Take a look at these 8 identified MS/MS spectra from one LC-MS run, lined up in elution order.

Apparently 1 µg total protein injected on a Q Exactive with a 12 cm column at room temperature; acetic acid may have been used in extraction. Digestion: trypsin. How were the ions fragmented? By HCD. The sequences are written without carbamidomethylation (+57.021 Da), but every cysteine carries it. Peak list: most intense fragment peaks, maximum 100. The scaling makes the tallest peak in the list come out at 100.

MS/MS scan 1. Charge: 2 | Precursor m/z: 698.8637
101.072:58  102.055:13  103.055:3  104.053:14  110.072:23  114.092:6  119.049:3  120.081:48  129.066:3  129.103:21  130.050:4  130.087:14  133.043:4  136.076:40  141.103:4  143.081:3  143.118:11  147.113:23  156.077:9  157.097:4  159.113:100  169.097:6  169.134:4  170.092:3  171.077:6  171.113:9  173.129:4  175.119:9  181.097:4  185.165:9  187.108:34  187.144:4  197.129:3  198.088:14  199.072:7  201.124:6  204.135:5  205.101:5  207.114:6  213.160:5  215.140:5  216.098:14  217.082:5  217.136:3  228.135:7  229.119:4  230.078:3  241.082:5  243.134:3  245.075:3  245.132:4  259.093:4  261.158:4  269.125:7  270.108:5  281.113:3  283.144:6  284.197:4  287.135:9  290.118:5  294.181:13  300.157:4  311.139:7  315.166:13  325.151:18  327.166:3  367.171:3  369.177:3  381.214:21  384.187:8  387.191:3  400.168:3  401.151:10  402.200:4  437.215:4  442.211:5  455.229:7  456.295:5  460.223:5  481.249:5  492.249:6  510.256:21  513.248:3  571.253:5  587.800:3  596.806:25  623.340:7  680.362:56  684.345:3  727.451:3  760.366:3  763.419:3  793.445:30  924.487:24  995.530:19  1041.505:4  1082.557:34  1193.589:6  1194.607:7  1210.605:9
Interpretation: SVQSAMLGIESFK
Assignment confidence: high, 99%
Also possible: n/a
Observed mass: 1395.713 Da
Ions assigned: 159.11 is a2 | 101.07 is immonium Q | 680.36 is y6 | 120.08 is immonium F | 1082.56 is y10 | 187.11 is b2 | 793.45 is y7 | 596.81 is y11-H2O++ | 924.49 is y8 | 147.11 is y1 | 129.10 is y1-H2O | 510.26 is y4 | 381.21 is y3 | 995.53 is y9 | 198.09 is int(QS-H2O) | 104.05 is immonium M | 130.09 is y1-NH3 | 216.10 is int(QS) | 294.18 is y2 | 102.06 is immonium E | 315.17 is b3 | 143.12 is int(LG-CO) | 287.14 is int(QSA) | 171.11 is int(LG) | 1210.61 is y11 | 384.19 is b4-H2O | 199.07 is int(ES-H2O) | 269.13 is int(QSA-H2O) | 623.34 is y5 | 455.23 is b5-H2O | 228.14 is int(VQ) | 1193.59 is y11-NH3 | 492.25 is y4-H2O | 169.10 is b2-H2O | 290.12 is int(SAM) | 217.08 is int(ES) | 215.14 is int(IE-CO) | 245.13 is int(ML) | 402.20 is b4 | 284.20 is int(LGI) | 300.16 is int(GIE) | 217.14 is int(ML-CO) | 243.13 is int(IE)

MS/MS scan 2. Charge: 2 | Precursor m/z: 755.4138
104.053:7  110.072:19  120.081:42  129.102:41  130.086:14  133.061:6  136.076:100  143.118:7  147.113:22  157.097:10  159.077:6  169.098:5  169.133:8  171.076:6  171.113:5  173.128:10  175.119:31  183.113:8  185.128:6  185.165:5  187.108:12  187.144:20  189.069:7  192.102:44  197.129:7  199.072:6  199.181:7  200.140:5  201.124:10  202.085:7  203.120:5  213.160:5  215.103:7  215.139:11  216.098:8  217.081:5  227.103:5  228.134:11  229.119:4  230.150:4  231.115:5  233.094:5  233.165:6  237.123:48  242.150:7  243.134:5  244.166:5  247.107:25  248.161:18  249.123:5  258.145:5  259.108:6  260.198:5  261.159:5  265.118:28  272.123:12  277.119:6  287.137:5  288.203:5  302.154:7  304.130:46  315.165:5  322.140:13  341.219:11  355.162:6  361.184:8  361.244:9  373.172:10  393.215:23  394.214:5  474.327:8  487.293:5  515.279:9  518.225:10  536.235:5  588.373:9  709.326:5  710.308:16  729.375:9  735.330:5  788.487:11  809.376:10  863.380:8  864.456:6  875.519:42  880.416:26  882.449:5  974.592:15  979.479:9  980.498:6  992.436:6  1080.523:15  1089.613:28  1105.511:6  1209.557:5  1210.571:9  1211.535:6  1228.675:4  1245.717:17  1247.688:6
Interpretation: YTGVDVSSLNLITK
Assignment confidence: high, 99%
Also possible: n/a
Observed mass: 1508.813 Da
Ions assigned: 136.08 is immonium Y | 237.12 is a2 | 304.13 is b3-H2O | 875.52 is y8 | 129.10 is y1-H2O | 265.12 is b2 | 1089.61 is y10 | 247.11 is b2-H2O | 147.11 is y1 | 187.14 is int(IT-CO) | 248.16 is y2 | 1245.72 is y12 | 974.59 is y9 | 130.09 is y1-NH3 | 322.14 is b3 | 272.12 is int(GVD) | 187.11 is int(VS) | 215.14 is int(IT) | 228.13 is int(LN) | 788.49 is y7 | 341.22 is int(LNL) | 157.10 is int(GV) | 373.17 is int(TGVD) | 518.23 is b5-H2O | 201.12 is int(SL) | 173.13 is int(SL-CO) | 809.38 is b8 | 361.24 is y3 | 588.37 is y5 | 183.11 is int(SL-H2O) | 474.33 is y4 | 215.10 is int(VD) | 197.13 is int(IT-H2O) | 159.08 is int(TG) | 536.24 is b5 | 200.14 is int(LN-CO) | 315.17 is int(SLN) | 169.10 is int(VS-H2O) | 258.15 is int(TGV) | 230.15 is y2-H2O | 1228.68 is y12-NH3
Likely co-fragmented peptide: MGIETVAVFSDADR, 2+, precursor 755.87. Ions: 175.12 is y1 | 189.07 is b2 | 302.15 is b3 | 361.18 is y3 | 710.31 is y6 | 880.42 is y8 | 979.48 is y9

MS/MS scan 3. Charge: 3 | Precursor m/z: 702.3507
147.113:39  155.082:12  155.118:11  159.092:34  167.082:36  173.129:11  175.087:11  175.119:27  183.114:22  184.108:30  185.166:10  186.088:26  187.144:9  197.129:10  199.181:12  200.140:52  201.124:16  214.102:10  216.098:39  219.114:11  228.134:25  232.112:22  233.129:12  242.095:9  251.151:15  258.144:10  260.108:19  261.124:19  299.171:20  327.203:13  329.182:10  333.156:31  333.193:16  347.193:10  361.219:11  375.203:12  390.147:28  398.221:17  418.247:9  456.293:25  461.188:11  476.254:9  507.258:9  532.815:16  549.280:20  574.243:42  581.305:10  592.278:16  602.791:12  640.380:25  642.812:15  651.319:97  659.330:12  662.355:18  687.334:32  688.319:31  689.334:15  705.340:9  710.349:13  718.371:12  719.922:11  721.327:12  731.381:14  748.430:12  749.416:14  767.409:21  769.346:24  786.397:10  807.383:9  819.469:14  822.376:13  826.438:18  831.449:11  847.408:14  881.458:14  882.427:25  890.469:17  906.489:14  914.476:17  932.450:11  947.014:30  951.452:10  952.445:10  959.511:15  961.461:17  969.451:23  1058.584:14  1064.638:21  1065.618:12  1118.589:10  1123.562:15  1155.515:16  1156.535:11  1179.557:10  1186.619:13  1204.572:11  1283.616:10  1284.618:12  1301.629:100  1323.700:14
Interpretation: QMFANLVPGSVNHETFWK
Assignment confidence: high, 99%
Also possible: n/a
Observed mass: 2104.030 Da
Ions assigned: 1301.63 is y11 | 651.32 is y11++ | 574.24 is b5-H2O | 147.11 is y1 | 159.09 is immonium W | 687.33 is b6-H2O | 333.16 is int(FAN) | 688.32 is b6-NH3 | 390.15 is b3-NH3 | 232.11 is a2 | 299.17 is int(ANL) | 260.11 is b2 | 961.46 is y7 | 914.48 is y16-H2O++ | 333.19 is y2 | 689.33 is b13-H2O++ | 642.81 is y11-NH3++ | 847.41 is y6 | 327.20 is int(NLV) | 710.35 is y5 | 602.79 is y10++ | 1284.62 is y11-NH3 | 461.19 is b4-NH3 | 1204.57 is y10 | 581.31 is y4 | 1283.62 is y11-H2O | 786.40 is b7-H2O | 705.34 is b6 | 242.10 is b2-H2O

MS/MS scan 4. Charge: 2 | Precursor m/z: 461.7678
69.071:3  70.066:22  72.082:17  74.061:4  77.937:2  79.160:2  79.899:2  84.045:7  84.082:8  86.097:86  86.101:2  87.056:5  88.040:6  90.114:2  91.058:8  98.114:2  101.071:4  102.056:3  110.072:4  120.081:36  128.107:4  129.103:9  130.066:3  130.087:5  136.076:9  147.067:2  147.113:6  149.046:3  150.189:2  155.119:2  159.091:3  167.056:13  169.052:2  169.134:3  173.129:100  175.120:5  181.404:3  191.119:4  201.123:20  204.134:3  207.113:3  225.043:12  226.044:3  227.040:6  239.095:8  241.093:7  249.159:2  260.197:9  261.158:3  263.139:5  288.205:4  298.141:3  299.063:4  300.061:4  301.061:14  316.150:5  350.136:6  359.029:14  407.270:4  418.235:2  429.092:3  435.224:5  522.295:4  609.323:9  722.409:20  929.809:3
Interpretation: SILSDFLK
Assignment confidence: high, 99%
Also possible: n/a
Observed mass: 921.521 Da
Ions assigned: 173.13 is a2 | 86.10 is immonium L/I | 120.08 is immonium F | 201.12 is b2 | 722.41 is y6 | 260.20 is y2 | 609.32 is y5 | 129.10 is y1-H2O | 84.08 is immonium K-NH3 | 147.11 is y1 | 350.14 is int(SDF) | 88.04 is immonium D | 316.15 is int(LSD) | 130.09 is y1-NH3 | 407.27 is y3 | 522.30 is y4 | 261.16 is int(FL) | 298.14 is int(LSD-H2O)

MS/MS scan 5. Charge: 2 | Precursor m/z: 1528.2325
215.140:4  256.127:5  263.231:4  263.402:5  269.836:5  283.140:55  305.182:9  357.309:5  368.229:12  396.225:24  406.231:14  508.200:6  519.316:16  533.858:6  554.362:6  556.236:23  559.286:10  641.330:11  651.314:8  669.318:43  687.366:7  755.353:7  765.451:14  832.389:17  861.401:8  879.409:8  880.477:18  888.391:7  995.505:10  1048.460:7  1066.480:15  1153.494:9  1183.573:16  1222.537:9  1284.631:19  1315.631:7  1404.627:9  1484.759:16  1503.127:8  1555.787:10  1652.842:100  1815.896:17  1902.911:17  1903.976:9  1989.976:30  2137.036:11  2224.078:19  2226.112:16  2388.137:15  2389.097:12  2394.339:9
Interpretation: TGDPGQIYSFSSYPASITSTDDFVLTSAK
Assignment confidence: high, 99%
Also possible: n/a
Observed mass: 3054.450 Da
Ions assigned: 1652.84 is y16 | 283.14 is int(PGQ) | 669.32 is b7 | 1989.98 is y19 | 396.23 is int(PGQI) | 556.24 is b6 | 2224.08 is y21 | 1284.63 is y12 | 880.48 is y8 | 1902.91 is y18 | 1815.90 is y17 | 832.39 is b8 | 519.32 is y5 | 1183.57 is y11 | 1484.76 is y14 | 1066.48 is b10 | 765.45 is y7 | 406.23 is y4 | 641.33 is a7 | 2137.04 is y20 | 995.51 is y9 | 1555.79 is y15 | 559.29 is int(PGQIY) | 305.18 is y3 | 1222.54 is b12-H2O | 651.31 is b7-H2O | 1048.46 is b10-H2O | 256.13 is int(PAS) | 215.14 is int(IT)

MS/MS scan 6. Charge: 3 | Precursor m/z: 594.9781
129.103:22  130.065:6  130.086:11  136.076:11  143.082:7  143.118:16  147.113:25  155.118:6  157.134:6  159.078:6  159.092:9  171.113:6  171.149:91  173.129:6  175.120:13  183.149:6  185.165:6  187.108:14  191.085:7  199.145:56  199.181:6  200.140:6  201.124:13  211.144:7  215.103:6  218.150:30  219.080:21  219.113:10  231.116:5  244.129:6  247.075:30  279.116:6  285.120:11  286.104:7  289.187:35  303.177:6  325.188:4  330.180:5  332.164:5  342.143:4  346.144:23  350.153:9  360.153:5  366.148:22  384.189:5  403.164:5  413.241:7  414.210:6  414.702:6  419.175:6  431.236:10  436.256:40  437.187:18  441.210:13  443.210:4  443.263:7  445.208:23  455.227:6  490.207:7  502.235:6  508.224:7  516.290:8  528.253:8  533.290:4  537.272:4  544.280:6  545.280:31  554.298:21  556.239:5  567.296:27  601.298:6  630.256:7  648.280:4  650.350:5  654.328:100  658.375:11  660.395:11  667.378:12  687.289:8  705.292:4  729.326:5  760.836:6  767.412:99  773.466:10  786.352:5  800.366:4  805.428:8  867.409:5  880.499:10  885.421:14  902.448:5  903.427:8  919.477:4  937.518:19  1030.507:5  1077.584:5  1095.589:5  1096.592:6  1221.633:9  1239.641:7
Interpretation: VVMDVGSGTGILSMFAAK
Assignment confidence: high, 99%
Also possible: n/a
Observed mass: 1781.912 Da
Ions assigned: 654.33 is y6 | 767.41 is y7 | 171.15 is a2 | 199.15 is b2 | 436.26 is y4 | 289.19 is y3 | 247.08 is int(MD) | 218.15 is y2 | 567.30 is y5 | 147.11 is y1 | 445.21 is b4 | 346.14 is int(VMD) | 129.10 is y1-H2O | 366.15 is int(SMF) | 219.08 is int(SM) | 937.52 is y9 | 437.19 is int(SMFA) | 143.12 is int(GI-CO) | 885.42 is b10-H2O | 187.11 is int(DV-CO) | 201.12 is y2-NH3 | 130.09 is y1-NH3 | 880.50 is y8 | 219.11 is int(FA) | 350.15 is int(MFA) | 1221.63 is y13-H2O | 903.43 is b10 | 143.08 is int(AA) | 1239.64 is y13 | 191.09 is int(SM-CO) | 601.30 is b6 | 544.28 is b5 | 171.11 is int(GI) | 215.10 is int(DV) | 244.13 is int(VGS) | 279.12 is int(MF) | 1096.59 is y11 iso1 | 200.14 is y2-H2O | 159.08 is int(GT) | 1095.59 is y11 | 231.12 is int(VM) | 403.16 is int(MDVG) | 1077.58 is y11-H2O | 332.16 is int(LSM)

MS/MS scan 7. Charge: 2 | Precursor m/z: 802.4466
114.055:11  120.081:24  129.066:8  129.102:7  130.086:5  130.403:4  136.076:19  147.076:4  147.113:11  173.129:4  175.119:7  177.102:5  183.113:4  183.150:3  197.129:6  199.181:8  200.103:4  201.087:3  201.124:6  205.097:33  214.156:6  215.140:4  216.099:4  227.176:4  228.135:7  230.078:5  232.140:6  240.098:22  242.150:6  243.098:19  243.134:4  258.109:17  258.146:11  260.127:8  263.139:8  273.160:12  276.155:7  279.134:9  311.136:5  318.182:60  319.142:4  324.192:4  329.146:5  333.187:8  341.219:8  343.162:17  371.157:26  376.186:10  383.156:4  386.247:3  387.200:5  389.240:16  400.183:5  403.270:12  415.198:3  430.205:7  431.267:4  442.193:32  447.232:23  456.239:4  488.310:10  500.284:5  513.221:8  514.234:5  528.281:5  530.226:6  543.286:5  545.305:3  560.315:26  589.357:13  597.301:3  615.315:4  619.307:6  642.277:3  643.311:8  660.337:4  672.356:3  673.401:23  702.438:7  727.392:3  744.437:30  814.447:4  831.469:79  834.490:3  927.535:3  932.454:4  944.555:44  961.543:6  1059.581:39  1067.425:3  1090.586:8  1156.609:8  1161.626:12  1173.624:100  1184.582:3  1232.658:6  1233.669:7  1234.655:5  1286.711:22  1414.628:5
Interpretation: FGLINDLSALLNTGR
Assignment confidence: high, 99%
Also possible: n/a
Observed mass: 1602.879 Da
Ions assigned: 1173.62 is y11 | 831.47 is y8 | 318.18 is b3 | 944.56 is y9 | 1059.58 is y10 | 205.10 is b2 | 744.44 is y7 | 560.32 is y5 | 120.08 is immonium F | 447.23 is y4 | 673.40 is y6 | 1286.71 is y12 | 343.16 is int(IND) | 403.27 is a4 | 199.18 is int(LI-CO) | 333.19 is y3 | 643.31 is b6-NH3 | 341.22 is int(LIN) | 175.12 is y1 | 228.14 is int(IN) | 430.21 is y4-NH3 | 201.12 is int(LS) | 232.14 is y2 | 230.08 is int(ND) | 177.10 is a2 | 528.28 is b5-NH3 | 543.29 is y5-NH3 | 431.27 is b4 | 183.11 is int(LS-H2O) | 660.34 is b6 | 216.10 is int(NT) | 227.18 is int(LI) | 814.45 is y8-NH3 | 173.13 is int(LS-CO) | 927.54 is y9-NH3 | 545.31 is b5

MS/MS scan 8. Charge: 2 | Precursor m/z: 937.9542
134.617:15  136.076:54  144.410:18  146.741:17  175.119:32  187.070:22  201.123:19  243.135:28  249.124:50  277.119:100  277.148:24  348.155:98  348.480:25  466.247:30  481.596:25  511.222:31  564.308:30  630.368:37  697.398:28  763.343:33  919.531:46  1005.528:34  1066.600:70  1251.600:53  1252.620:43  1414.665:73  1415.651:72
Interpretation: FEAIYMDDFIDNLLR
Assignment confidence: high, 99%
Also possible: n/a
Observed mass: 1873.894 Da
Ions assigned: 277.12 is b2 | 348.16 is b3 | 1414.67 is y11 | 136.08 is immonium Y | 1251.60 is y10 | 249.12 is a2 | 1005.53 is y8 | 175.12 is y1